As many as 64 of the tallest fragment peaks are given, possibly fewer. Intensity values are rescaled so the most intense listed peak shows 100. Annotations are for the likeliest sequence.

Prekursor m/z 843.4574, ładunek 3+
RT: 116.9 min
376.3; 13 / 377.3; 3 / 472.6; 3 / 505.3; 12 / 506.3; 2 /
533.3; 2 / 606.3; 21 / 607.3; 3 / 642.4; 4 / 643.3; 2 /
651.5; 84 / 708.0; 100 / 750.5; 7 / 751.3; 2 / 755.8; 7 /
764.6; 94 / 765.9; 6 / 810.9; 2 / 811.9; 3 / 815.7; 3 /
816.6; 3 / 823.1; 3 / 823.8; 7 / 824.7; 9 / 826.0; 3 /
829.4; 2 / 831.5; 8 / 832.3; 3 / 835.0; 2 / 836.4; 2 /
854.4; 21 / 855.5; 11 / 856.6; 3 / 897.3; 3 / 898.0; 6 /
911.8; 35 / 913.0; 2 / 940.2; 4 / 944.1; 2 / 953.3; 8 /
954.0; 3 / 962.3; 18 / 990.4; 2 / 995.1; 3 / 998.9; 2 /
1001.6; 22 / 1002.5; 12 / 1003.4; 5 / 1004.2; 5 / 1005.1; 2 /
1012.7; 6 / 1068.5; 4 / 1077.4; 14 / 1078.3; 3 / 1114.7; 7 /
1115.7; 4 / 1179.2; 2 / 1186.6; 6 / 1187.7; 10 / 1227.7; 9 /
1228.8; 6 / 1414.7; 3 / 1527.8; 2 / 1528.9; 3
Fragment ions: 376.3 = y1 | 505.3 = y2 | 506.3 = y2 13C | 533.3 = b2 | 606.3 = y3 | 607.3 = y3 13C | 651.5 = b9^2 | 708.0 = b10^2 | 764.6 = b11^2 | 836.4 = y5-18 | 854.4 = y5 | 855.5 = y5 13C | 911.8 = b13^2 | 953.3 = b14-18^2 or b14-17^2 | 962.3 = b14^2 | 1001.6 = y6 | 1002.5 = y6 13C | 1012.7 = b15^2 | 1077.4 = b16^2 | 1114.7 = y7 | 1115.7 = y7 13C | 1186.6 = b8 | 1227.7 = y8 | 1228.8 = y8 13C | 1414.7 = b10 | 1527.8 = b11
Suggested sequence: (+229.16)-FRPQGENQDLLFFTTEK(+229.16) (firm)
Molecular formula: C110[13C]8H180N26[15N]2O33 | Calculated monoisotopic mass: 2527.3477 Da | Error: +1.1 ppm | Source protein: DNA damage-binding protein 1 (PAPYR_6140, A0ABQ8UL21) | Taxon: Paratrimastix pyriformis | Measured neutral mass: 2527.350 Da | Peptide ends: one end was not made by the enzyme | Residues whose order the peaks leave open: F1-R2, P3-Q8

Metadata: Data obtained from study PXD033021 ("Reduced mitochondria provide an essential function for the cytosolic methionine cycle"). The sample originates from Paratrimastix pyriformis. The protease used was trypsin. Precursors were fragmented using CID; instrument: Orbitrap Fusion. Fragment tolerance: 0.5 m/z.